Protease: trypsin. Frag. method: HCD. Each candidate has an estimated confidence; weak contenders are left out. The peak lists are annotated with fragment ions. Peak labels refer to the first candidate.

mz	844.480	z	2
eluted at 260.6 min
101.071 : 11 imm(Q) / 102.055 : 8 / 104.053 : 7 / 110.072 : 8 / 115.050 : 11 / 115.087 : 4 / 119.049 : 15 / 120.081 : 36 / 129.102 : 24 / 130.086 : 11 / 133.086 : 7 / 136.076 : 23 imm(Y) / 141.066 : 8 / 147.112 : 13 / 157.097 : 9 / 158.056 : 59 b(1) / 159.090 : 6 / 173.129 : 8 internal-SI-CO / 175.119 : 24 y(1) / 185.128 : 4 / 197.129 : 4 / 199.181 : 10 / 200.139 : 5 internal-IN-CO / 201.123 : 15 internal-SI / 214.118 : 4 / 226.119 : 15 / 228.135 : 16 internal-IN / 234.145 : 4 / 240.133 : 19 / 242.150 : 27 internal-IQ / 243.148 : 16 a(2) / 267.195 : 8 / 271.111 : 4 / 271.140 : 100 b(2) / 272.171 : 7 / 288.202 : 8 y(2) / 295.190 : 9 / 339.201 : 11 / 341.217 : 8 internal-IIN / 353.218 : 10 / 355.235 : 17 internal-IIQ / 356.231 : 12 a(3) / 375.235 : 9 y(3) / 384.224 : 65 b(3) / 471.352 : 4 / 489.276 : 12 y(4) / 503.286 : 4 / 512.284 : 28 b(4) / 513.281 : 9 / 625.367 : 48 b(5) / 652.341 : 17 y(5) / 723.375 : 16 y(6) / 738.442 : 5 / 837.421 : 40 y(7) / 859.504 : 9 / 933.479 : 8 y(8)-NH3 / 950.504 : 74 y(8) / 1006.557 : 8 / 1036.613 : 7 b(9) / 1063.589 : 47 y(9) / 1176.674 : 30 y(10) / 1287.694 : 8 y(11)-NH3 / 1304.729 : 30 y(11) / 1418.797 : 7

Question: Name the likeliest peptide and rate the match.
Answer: {"[+43.0058]-NIIQLIINAYNSIR": 0.99}